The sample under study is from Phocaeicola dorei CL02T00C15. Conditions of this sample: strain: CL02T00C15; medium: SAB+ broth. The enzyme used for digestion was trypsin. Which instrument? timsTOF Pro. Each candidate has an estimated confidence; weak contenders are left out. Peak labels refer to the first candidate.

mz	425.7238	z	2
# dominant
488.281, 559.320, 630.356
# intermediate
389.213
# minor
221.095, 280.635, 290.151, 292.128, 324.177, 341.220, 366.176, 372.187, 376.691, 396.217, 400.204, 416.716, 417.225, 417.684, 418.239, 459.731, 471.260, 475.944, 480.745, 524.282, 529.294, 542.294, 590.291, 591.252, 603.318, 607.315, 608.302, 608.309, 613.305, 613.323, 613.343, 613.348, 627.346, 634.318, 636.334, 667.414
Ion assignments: y3 +VDR 389.213; y4 +V 488.281; y5 +A 559.320; y6 +A 630.356; b2 +GY 221.095; b3 +A 292.128; y3-NH3 372.187; y4-NH3 471.260; y5-NH3 542.294; y6-NH3 613.323; precursor-H2O++ 416.716; internal AAVV 341.220
Candidates, best first:
* GYAAVVDR | firm
Modifications: none
Monoisotopic mass: 849.4345 Da
Error: -1.7 ppm
Bonds covered: 4 of 7
Neutral mass: 849.433 Da